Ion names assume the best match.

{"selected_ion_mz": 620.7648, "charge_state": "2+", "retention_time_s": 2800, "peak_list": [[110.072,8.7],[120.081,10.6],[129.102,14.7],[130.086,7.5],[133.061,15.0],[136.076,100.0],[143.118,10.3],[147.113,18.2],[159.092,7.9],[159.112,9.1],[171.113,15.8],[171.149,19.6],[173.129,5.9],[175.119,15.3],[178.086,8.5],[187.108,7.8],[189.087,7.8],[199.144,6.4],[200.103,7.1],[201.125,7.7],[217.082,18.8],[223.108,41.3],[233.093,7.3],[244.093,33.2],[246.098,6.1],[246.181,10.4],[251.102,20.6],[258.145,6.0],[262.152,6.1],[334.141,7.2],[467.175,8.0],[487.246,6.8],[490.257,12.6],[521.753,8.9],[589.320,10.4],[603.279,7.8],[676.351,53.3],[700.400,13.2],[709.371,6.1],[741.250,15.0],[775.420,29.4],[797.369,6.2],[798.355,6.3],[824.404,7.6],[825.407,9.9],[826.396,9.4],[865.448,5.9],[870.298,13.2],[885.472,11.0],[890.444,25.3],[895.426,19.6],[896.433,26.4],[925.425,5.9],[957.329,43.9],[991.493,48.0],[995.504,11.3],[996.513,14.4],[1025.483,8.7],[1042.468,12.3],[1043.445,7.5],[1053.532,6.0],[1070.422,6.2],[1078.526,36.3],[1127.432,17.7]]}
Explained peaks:
y1 +K	147.113
y6	741.250
y7 +E	870.298
y8 +S	957.329
y9 +L	1070.422
y10 +G	1127.432
b2 +LG	171.113
y1-H2O	129.102
y1-NH3	130.086
a2	143.118
Potential peptides:
1. LGLSESDENC[Methylthio]K, probability 0.90
PTMs: methylthio (MMTS) blocking on C10
Mass error: +3.1 ppm
Measured neutral mass: 1239.515 Da
Stretches of unproven order: S6-C10
Probably mixed in: YSTDVSVDEVK (2+, m/z 621.30): y2 246.181, b2 251.102, b4 467.175, y5 589.320, y6 676.351, y7 775.420, y8 890.444, y9 991.493, y10 1078.526

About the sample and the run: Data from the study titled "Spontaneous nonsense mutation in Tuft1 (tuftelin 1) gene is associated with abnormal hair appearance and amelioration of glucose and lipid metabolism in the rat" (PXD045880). Species of origin: Rattus norvegicus. Experimental condition: strain: BXH6 recombinant inbred; material: liver; genotype: Tuft1 nonsense mutant. Proteolytic enzyme: trypsin. Acquisition: HCD on Orbitrap Exploris 480.